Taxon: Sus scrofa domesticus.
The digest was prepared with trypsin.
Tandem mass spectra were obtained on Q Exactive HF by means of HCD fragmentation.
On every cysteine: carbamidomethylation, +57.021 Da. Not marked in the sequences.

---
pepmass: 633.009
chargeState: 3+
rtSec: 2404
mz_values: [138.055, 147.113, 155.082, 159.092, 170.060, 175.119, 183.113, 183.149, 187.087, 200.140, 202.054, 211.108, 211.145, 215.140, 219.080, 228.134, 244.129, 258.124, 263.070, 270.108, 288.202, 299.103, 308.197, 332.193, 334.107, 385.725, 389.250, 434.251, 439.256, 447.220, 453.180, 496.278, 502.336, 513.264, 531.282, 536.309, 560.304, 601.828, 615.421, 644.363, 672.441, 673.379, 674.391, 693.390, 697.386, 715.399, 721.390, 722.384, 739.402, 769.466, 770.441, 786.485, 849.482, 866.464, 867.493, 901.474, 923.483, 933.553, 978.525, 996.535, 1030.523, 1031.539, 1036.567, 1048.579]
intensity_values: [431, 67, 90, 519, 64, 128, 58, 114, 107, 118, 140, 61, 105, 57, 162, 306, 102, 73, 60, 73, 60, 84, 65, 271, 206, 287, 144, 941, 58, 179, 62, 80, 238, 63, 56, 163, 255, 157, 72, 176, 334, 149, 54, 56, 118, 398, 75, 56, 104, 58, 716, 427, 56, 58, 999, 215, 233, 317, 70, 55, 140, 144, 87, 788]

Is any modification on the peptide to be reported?
No, there is none to report.

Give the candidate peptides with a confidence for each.
KDSVTLAWEPPLIDGGAK
Assignment confidence: firm, 99%

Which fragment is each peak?
867.493 -> y9, 434.251 -> y9^2+, 770.441 -> y8, 159.092 -> imm(W), 715.399 -> b7, 385.725 -> y8^2+, 332.193 -> y4, 560.304 -> y6, 901.474 -> b8, 447.220 -> y5, 644.363 -> b6, 536.309 -> int PPLID, 1030.523 -> b9, 200.140 -> y2-H2O, 697.386 -> b7-H2O, 183.149 -> int PL-CO, 211.145 -> int PL, 244.129 -> b2, 496.278 -> int PLIDG, 258.124 -> int AW, 978.525 -> y10-H2O, 147.113 -> y1, 308.197 -> int PPL, 513.264 -> b5-H2O, 439.256 -> int PLID, 215.140 -> int TL, 531.282 -> b5, 849.482 -> y9-H2O, 996.535 -> y10
Looks chimeric with: AM[Oxidation]DFNGILTIR (2+, m/z 633.83): 175.119 -> y1, 219.080 -> b2, 288.202 -> y2, 334.107 -> b3, 389.250 -> y3, 502.336 -> y4, 615.421 -> y5, 672.441 -> y6, 786.485 -> y7, 933.553 -> y8, 1048.579 -> y9